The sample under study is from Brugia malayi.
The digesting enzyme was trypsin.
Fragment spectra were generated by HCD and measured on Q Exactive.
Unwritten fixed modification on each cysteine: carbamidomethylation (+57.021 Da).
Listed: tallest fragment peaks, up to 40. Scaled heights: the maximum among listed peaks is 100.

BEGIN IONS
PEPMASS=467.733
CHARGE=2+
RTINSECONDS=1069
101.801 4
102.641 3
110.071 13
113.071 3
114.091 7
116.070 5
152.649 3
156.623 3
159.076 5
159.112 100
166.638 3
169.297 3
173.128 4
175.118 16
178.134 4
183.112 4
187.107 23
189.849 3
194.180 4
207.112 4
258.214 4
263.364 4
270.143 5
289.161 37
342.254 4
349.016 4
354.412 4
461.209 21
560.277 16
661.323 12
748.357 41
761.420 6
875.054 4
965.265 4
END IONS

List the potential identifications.
SVSTVGDNR (99%)

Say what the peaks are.
- a2, 159.112
- y7, 748.357
- y2, 289.161
- b2, 187.107
- y4, 461.209
- y5, 560.277
- y1, 175.118
- y6, 661.323

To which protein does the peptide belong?
Bm9227, isoform b (Bm9227, A0A0K0JYJ4), residues 528 to 536 (shared; other genes: 1).